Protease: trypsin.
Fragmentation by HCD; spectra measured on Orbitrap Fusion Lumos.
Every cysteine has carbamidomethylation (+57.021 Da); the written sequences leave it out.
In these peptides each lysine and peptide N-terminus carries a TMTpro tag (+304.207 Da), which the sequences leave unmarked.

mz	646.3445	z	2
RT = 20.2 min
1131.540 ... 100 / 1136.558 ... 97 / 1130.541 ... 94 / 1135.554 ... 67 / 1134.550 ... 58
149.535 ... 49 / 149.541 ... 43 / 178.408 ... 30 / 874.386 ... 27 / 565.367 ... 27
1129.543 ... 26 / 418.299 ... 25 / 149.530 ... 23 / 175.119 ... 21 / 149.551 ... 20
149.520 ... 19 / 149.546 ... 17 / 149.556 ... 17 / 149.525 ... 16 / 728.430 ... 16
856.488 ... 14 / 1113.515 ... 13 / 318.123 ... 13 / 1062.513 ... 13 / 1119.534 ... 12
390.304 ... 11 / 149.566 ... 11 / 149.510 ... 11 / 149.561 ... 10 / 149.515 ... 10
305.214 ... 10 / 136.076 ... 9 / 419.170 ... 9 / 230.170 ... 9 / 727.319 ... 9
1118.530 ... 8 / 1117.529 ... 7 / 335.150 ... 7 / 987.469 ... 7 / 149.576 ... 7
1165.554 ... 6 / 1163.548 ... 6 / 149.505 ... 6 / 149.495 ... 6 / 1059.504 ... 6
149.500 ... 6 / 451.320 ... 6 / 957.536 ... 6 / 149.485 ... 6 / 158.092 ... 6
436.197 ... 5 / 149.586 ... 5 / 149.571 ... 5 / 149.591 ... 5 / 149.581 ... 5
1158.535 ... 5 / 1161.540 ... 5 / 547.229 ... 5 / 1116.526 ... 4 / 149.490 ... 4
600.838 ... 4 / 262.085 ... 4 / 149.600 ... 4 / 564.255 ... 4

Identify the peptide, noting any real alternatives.
1. IFYQTCR (0.99)

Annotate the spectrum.
y(1) (175.12), y(2) (335.15), y(3) (436.20), y(4) (564.26), y(5) (727.32), y(6) (874.39), b(1) (418.30), b(2) (565.37), b(3) (728.43), b(4) (856.49), b(5) (957.54), y(1)-NH3 (158.09), y(2)-NH3 (318.12), y(3)-NH3 (419.17), y(4)-NH3 (547.23), a(1) (390.30), Y immonium (136.08), whole tag (305.21)

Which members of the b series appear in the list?
b1, b2, b3, b4 and b5.

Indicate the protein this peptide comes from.
Cyclin-G-associated kinase (GAK, O14976), residues 151 to 157.

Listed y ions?
y1, y2, y3, y4, y5 and y6.